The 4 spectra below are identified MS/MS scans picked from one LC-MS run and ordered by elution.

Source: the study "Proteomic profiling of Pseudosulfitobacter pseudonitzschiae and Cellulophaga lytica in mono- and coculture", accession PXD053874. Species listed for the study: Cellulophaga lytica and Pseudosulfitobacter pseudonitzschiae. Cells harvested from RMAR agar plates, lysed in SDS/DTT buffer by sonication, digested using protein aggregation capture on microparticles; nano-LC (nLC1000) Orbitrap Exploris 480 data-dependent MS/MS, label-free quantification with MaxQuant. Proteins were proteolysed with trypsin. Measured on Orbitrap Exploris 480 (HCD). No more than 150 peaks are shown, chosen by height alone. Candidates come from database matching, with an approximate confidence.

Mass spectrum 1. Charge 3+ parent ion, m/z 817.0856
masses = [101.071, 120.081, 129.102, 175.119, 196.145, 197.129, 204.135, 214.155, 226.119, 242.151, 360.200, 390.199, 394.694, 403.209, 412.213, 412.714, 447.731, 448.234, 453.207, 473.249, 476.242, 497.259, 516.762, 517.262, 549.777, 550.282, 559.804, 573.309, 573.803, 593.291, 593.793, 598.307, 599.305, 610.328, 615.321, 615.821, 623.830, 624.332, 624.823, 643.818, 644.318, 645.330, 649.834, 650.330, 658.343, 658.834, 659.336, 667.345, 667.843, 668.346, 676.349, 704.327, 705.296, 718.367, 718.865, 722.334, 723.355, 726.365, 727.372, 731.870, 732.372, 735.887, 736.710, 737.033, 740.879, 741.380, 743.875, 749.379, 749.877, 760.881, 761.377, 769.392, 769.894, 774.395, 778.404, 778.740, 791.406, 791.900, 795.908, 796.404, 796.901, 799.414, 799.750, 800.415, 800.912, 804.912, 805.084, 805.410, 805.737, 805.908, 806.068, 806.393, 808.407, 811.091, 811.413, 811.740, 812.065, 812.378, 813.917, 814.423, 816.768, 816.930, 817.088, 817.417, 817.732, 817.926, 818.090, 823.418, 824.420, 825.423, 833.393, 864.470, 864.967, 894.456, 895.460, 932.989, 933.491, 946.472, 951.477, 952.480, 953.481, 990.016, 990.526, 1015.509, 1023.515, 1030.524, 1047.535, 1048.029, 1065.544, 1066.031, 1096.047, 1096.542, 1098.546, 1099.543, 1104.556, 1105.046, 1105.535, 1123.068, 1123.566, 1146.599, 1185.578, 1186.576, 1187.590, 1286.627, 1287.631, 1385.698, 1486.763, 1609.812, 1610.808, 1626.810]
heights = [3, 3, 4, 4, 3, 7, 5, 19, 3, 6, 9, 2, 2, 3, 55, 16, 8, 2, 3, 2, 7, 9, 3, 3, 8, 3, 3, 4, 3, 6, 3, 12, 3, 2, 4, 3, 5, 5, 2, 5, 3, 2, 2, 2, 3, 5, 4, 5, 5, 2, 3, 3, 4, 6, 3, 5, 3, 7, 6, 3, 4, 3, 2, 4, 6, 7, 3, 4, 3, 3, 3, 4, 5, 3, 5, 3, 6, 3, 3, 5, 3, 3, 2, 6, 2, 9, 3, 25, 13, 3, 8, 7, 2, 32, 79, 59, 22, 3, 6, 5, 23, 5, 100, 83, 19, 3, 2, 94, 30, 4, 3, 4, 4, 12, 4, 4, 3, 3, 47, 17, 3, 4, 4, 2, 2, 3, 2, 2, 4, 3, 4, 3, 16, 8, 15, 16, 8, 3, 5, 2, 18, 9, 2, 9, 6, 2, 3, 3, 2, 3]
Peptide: QINDNHKLSLTSFGAPQTHGQR 0.99
Modifications: none
Explained intensity: 76%
Bond coverage: 19 of 21
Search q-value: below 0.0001
From protein: TonB-dependent receptor plug (Celly_1082, F0REV6)
Organism: Cellulophaga lytica
Identified fragments: 101.07 is a(1), 120.08 is Imm-F, 175.12 is y(1), 214.16 is a(2), 226.12 is internal PQ, 242.15 is b(2), 360.20 is y(3), 403.21 is y(7)-H2O++, 412.21 is y(7)++, 412.71 is y(7)++ isotope, 447.73 is y(8)++, 448.23 is y(8)++ isotope, 453.21 is b(4)-H2O, 473.25 is b(8)-H2O++, 476.24 is y(9)++, 497.26 is y(4), 516.76 is b(9)-H2O++, 517.26 is b(9)-H2O++ isotope, 549.78 is y(10)++, 550.28 is y(10)++ isotope, 573.31 is b(10)-H2O++, 573.80 is b(10)-NH3++, 593.29 is y(11)++, 593.79 is y(11)++ isotope, 598.31 is y(5), 599.31 is y(5) isotope, 623.83 is b(11)-H2O++, 624.33 is b(11)-H2O++ isotope, 643.82 is y(12)++, 644.32 is y(12)++ isotope, 667.35 is b(12)-H2O++, 667.84 is b(12)-H2O++ isotope, 668.35 is b(12)-H2O++ 2nd isotope, 676.35 is b(12)++, 705.30 is b(6)-NH3, 726.37 is y(6), 727.37 is y(6) isotope, 740.88 is b(13)-H2O++, 741.38 is b(13)-NH3++, 743.88 is y(14)++, 769.39 is b(14)-H2O++, 769.89 is b(14)-H2O++ isotope, 774.40 is y(21)+++, 778.40 is b(14)++, 791.41 is y(15)-H2O++, 800.42 is y(15)++, 800.91 is y(15)++ isotope, 804.91 is b(15)-H2O++, 805.41 is y(7)-H2O, 811.41 is precursor-NH3+++, 811.74 is precursor-NH3+++ isotope, 813.92 is b(15)++, 814.42 is b(15)++ isotope, 817.09 is precursor+++, 817.42 is precursor+++ isotope, 823.42 is y(7), 824.42 is y(7) isotope, 825.42 is y(7) 2nd isotope, 833.39 is b(7)-NH3, 864.47 is y(16)++, 864.97 is y(16)++ isotope, 894.46 is y(8), 895.46 is y(8) isotope, 932.99 is y(17)++, 933.49 is y(17)++ isotope, 946.47 is b(8)-NH3, 951.48 is y(9), 952.48 is y(9) isotope, 953.48 is y(9) 2nd isotope, 990.02 is y(18)++, 990.53 is y(18)++ isotope, 1047.54 is y(19)++, 1048.03 is y(19)++ isotope, 1096.05 is y(20)-NH3++, 1096.54 is y(20)-NH3++ isotope, 1098.55 is y(10), 1099.54 is y(10) isotope, 1104.56 is y(20)++, 1146.60 is b(10)-NH3, 1185.58 is y(11), 1186.58 is y(11) isotope, 1286.63 is y(12), 1287.63 is y(12) isotope, 1609.81 is b(15)-NH3, 1610.81 is b(15)-NH3 isotope

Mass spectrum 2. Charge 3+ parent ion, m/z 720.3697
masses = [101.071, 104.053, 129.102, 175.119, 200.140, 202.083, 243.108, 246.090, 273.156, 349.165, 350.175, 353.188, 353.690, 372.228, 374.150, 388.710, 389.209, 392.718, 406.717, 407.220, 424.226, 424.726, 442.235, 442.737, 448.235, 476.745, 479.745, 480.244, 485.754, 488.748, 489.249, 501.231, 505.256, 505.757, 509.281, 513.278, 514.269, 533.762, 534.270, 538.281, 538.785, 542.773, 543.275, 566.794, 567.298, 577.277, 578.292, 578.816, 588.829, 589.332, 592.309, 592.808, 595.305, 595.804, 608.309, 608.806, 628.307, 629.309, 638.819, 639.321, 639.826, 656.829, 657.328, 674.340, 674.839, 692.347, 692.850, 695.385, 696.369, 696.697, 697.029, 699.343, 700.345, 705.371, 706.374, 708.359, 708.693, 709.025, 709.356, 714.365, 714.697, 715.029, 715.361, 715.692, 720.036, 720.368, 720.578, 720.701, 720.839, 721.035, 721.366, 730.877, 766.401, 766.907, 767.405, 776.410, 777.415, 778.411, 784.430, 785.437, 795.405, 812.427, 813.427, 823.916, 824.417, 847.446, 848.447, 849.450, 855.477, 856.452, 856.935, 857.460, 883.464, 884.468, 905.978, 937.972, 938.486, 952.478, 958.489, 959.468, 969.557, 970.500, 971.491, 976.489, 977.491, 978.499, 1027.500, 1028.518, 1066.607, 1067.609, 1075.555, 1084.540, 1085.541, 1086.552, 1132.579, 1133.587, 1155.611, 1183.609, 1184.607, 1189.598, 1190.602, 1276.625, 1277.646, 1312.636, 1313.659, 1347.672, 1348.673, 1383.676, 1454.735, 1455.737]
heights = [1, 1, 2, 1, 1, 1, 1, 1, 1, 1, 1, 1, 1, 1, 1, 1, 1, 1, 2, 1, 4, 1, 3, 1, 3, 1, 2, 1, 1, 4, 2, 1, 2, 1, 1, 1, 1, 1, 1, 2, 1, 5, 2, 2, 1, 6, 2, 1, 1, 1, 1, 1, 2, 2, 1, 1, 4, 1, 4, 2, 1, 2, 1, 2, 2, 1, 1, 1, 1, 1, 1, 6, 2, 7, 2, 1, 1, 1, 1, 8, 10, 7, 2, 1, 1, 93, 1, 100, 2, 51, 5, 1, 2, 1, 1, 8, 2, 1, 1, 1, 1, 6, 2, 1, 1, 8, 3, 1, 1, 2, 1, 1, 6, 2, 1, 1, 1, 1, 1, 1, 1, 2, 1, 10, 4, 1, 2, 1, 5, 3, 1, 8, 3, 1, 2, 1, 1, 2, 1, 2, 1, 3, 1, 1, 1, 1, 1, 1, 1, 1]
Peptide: QRVEDALASGGVEAAKEVC[+71.0371]R 0.90
From protein: MotA/TolQ/ExbB proton channel (Celly_1826, F0RC15)
Organism: Cellulophaga lytica
Identified fragments: 101.07 is a(1), 175.12 is y(1), 200.14 is internal AK, 202.08 is internal SGG, 349.17 is y(2), 350.18 is b(6)++, 353.19 is y(5)++, 353.69 is y(5)++ isotope, 388.71 is y(6)++, 389.21 is y(6)++ isotope, 406.72 is b(7)++, 407.22 is b(7)++ isotope, 424.23 is y(7)++, 424.73 is y(7)++ isotope, 442.24 is b(8)++, 442.74 is b(8)++ isotope, 448.24 is y(3), 476.75 is b(9)-H2O++, 479.75 is y(8)-H2O++, 480.24 is y(8)-H2O++ isotope, 485.75 is b(9)++, 488.75 is y(8)++, 489.25 is y(8)++ isotope, 505.26 is b(10)-H2O++, 505.76 is b(10)-H2O++ isotope, 513.28 is b(4), 514.27 is b(10)++, 533.76 is b(11)-H2O++, 538.28 is y(9)++, 538.79 is y(9)++ isotope, 542.77 is b(11)++, 543.28 is b(11)++ isotope, 566.79 is y(10)++, 567.30 is y(10)++ isotope, 577.28 is y(4), 592.31 is b(12)++, 592.81 is b(12)++ isotope, 595.31 is y(11)++, 595.80 is y(11)++ isotope, 628.31 is b(5), 629.31 is b(5) isotope, 638.82 is y(12)++, 639.32 is y(12)++ isotope, 639.83 is y(12)++ 2nd isotope, 656.83 is b(13)++, 657.33 is b(13)++ isotope, 674.34 is y(13)++, 674.84 is y(13)++ isotope, 692.35 is b(14)++, 692.85 is b(14)++ isotope, 699.34 is b(6), 700.35 is b(6) isotope, 705.37 is y(5), 706.37 is y(5) isotope, 714.37 is precursor-H2O+++, 714.70 is precursor-H2O+++ isotope, 715.03 is precursor-H2O+++ 2nd isotope, 715.36 is precursor-H2O+++ 3rd isotope, 720.37 is precursor+++, 720.70 is precursor+++ isotope, 721.04 is precursor+++ 2nd isotope, 721.37 is precursor+++ 3rd isotope, 730.88 is y(14)++, 766.40 is y(15)++, 766.91 is y(15)++ isotope, 767.41 is y(15)++ 2nd isotope, 776.41 is y(6), 777.42 is y(6) isotope, 784.43 is a(7), 795.41 is b(7)-NH3, 812.43 is b(7), 813.43 is b(7) isotope, 823.92 is y(16)++, 824.42 is y(16)++ isotope, 847.45 is y(7), 848.45 is y(7) isotope, 849.45 is y(7) 2nd isotope, 883.46 is b(8), 884.47 is b(8) isotope, 905.98 is b(18)++, 937.97 is y(18)++, 952.48 is b(9)-H2O, 958.49 is y(8)-H2O, 959.47 is y(8)-NH3, 970.50 is b(9), 976.49 is y(8), 977.49 is y(8) isotope, 978.50 is y(8) 2nd isotope, 1075.56 is y(9), 1084.54 is b(11), 1085.54 is b(11) isotope, 1086.55 is b(11) 2nd isotope, 1132.58 is y(10), 1133.59 is y(10) isotope, 1155.61 is a(12), 1183.61 is b(12), 1184.61 is b(12) isotope, 1189.60 is y(11), 1190.60 is y(11) isotope, 1276.63 is y(12), 1312.64 is b(13), 1347.67 is y(13), 1348.67 is y(13) isotope, 1383.68 is b(14), 1454.74 is b(15), 1455.74 is b(15) isotope
Looks chimeric with: MNQPLAYIHPGAK [z=2] - 246.09 is b(2), 374.15 is b(3), 509.28 is y(5), 969.56 is y(9), 1066.61 is y(10)

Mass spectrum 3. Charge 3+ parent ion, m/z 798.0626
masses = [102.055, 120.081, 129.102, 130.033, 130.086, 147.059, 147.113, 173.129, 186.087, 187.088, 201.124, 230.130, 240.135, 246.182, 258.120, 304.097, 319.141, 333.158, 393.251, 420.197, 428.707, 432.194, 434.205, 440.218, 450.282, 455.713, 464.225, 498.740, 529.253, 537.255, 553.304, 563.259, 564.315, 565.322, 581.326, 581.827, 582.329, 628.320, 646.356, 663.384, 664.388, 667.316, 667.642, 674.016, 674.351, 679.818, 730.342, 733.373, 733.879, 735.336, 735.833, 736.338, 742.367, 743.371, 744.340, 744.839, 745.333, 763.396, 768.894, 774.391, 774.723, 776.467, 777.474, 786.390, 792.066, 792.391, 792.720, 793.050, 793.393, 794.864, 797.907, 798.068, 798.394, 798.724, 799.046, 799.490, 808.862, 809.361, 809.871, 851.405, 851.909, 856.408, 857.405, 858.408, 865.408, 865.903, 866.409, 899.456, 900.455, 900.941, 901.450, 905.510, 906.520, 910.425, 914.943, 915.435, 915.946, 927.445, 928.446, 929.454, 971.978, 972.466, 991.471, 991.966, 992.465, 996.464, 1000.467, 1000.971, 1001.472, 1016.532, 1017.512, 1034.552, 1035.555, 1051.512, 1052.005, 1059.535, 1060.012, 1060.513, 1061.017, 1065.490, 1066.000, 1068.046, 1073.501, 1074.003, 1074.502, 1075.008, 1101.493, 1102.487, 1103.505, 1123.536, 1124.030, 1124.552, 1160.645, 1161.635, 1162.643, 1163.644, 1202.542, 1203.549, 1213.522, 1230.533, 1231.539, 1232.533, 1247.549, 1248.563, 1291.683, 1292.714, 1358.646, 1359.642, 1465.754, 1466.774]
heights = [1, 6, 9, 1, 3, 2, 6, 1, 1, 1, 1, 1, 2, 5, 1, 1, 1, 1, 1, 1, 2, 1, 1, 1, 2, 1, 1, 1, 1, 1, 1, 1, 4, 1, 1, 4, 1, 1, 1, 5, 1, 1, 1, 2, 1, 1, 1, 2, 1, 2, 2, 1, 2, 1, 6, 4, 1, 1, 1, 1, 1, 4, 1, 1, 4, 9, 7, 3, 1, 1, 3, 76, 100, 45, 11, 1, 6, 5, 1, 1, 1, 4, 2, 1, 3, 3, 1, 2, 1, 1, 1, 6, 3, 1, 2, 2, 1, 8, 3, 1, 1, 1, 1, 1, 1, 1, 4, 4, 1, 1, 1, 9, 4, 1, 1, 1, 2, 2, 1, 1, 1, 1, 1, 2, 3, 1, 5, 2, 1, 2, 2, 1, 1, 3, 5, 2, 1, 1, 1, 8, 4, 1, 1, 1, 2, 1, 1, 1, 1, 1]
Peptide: AWDRVNNAC[+71.0371]EKEEIVNGFVK 0.90
From protein: Small ribosomal subunit protein bS1 (Celly_0178, F0RGI8)
Organism: Cellulophaga lytica
Identified fragments: 102.06 is Imm-E, 120.08 is Imm-F, 129.10 is y(1)-H2O, 130.09 is y(1)-NH3, 147.11 is y(1), 186.09 is internal NA, 230.13 is a(2), 246.18 is y(2), 304.10 is internal C[+71.0371]E, 319.14 is internal NGF, 393.25 is y(3), 420.20 is b(7)-NH3++, 428.71 is b(7)++, 432.19 is internal C[+71.0371]EK, 455.71 is b(8)-NH3++, 464.23 is b(8)++, 529.25 is b(4), 564.32 is y(5), 565.32 is y(5) isotope, 581.83 is y(10)++, 582.33 is y(10)++ isotope, 628.32 is b(5), 646.36 is y(11)++, 663.38 is y(6), 664.39 is y(6) isotope, 674.02 is y(17)+++, 674.35 is y(17)+++ isotope, 679.82 is b(11)++, 733.37 is y(12)++, 733.88 is y(12)++ isotope, 735.34 is b(12)-H2O++, 735.83 is b(12)-NH3++, 736.34 is b(12)-NH3++ isotope, 742.37 is b(6), 743.37 is b(6) isotope, 744.34 is b(12)++, 744.84 is b(12)++ isotope, 745.33 is b(12)++ 2nd isotope, 768.89 is y(13)++, 776.47 is y(7), 777.47 is y(7) isotope, 792.07 is precursor-H2O+++, 792.39 is precursor-NH3+++, 792.72 is precursor-NH3+++ isotope, 793.05 is precursor-NH3+++ 2nd isotope, 798.07 is precursor+++, 808.86 is b(13)++, 809.36 is b(13)++ isotope, 856.41 is b(7), 857.41 is b(7) isotope, 858.41 is b(7) 2nd isotope, 865.41 is b(14)++, 865.90 is b(14)++ isotope, 866.41 is b(14)++ 2nd isotope, 899.46 is a(8), 900.46 is a(8) isotope, 905.51 is y(8), 906.52 is y(8) isotope, 910.43 is b(8)-NH3, 914.94 is b(15)++, 927.45 is b(8), 928.45 is b(8) isotope, 929.45 is b(8) 2nd isotope, 991.47 is b(17)-H2O++, 991.97 is b(17)-NH3++, 992.47 is b(17)-NH3++ isotope, 1000.47 is b(17)++, 1000.97 is b(17)++ isotope, 1001.47 is b(17)++ 2nd isotope, 1034.55 is y(9), 1035.56 is y(9) isotope, 1065.49 is b(18)-NH3++, 1066.00 is b(18)-NH3++ isotope, 1073.50 is a(9), 1074.00 is b(18)++, 1074.50 is b(18)++ isotope, 1075.01 is b(18)++ 2nd isotope, 1101.49 is b(9), 1102.49 is b(9) isotope, 1123.54 is b(19)++, 1124.03 is b(19)++ isotope, 1162.64 is y(10), 1163.64 is y(10) isotope, 1202.54 is a(10), 1203.55 is a(10) isotope, 1230.53 is b(10), 1231.54 is b(10) isotope, 1232.53 is b(10) 2nd isotope, 1291.68 is y(11)

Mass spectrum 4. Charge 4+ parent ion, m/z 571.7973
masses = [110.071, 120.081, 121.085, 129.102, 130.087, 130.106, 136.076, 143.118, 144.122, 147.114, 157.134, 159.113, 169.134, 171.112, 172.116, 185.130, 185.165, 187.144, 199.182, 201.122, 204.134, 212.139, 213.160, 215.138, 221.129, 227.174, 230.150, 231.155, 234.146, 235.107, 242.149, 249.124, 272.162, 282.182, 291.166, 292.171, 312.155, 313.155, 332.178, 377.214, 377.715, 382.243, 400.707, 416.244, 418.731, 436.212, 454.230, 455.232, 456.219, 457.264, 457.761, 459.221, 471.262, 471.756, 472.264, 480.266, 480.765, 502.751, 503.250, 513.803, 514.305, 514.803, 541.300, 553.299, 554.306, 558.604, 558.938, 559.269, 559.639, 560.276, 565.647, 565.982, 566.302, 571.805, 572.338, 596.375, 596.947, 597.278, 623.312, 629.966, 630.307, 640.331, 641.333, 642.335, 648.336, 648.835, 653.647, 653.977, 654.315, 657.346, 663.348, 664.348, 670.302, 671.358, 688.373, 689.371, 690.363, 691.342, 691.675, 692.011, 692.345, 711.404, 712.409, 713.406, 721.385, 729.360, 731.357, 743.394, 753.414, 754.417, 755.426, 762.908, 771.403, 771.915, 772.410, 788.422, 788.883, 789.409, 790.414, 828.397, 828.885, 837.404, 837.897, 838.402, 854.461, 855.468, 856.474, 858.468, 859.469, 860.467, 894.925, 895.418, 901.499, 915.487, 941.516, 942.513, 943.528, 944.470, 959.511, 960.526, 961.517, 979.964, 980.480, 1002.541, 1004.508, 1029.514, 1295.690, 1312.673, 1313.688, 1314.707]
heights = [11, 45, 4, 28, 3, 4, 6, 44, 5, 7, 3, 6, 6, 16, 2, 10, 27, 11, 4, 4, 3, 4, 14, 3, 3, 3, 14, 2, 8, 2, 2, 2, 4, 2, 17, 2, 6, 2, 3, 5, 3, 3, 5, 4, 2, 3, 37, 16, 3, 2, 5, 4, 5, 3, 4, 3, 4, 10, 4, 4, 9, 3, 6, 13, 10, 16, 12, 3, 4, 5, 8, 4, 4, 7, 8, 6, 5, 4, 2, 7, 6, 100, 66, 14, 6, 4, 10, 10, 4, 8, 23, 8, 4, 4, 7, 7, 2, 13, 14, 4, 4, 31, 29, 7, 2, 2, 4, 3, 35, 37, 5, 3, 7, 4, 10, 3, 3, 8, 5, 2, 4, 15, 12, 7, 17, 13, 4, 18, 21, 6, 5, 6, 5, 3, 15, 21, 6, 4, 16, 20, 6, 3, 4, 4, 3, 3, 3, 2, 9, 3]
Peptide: VLLAVDPDKDVDGFHPTNFGK 0.99
Modifications: none
Explained intensity: 26%
Bond coverage: 13 of 20
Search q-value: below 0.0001
From protein: Bifunctional protein FolD (folD, F0RF32)
Organism: Cellulophaga lytica
Identified fragments: 110.07 is Imm-H, 120.08 is Imm-F, 121.09 is Imm-F isotope, 129.10 is y(1)-H2O, 130.09 is y(1)-NH3, 130.11 is y(1)-H2O isotope, 147.11 is y(1), 185.17 is a(2), 204.13 is y(2), 213.16 is b(2), 312.16 is internal VDP, 332.18 is y(6)++, 400.71 is y(7)++, 502.75 is y(9)++, 503.25 is y(9)++ isotope, 558.60 is y(15)+++, 558.94 is y(15)+++ isotope, 559.27 is y(15)+++ 2nd isotope, 566.30 is y(5), 596.95 is y(16)+++, 597.28 is y(16)+++ isotope, 629.97 is y(17)+++, 653.65 is y(18)+++, 653.98 is y(18)+++ isotope, 654.32 is y(18)+++ 2nd isotope, 663.35 is y(6), 664.35 is y(6) isotope, 670.30 is internal PDKDVD, 691.34 is y(19)+++, 691.68 is y(19)+++ isotope, 692.01 is y(19)+++ 2nd isotope, 692.35 is y(19)+++ 3rd isotope, 731.36 is y(13)++, 788.88 is y(14)++, 828.40 is y(15)-H2O++, 828.89 is y(15)-NH3++, 837.40 is y(15)++, 894.93 is y(16)++, 979.96 is y(18)++, 1004.51 is y(9)
Looks chimeric with: GITKPVDFTISVYGSK [z=3] - 171.11 is b(2), 234.15 is y(2), 272.16 is b(3), 291.17 is y(3), 454.23 is y(4), 553.30 is y(5), 596.38 is b(6), 640.33 is y(6), 711.40 is b(7), 753.41 is y(7), 854.46 is y(8)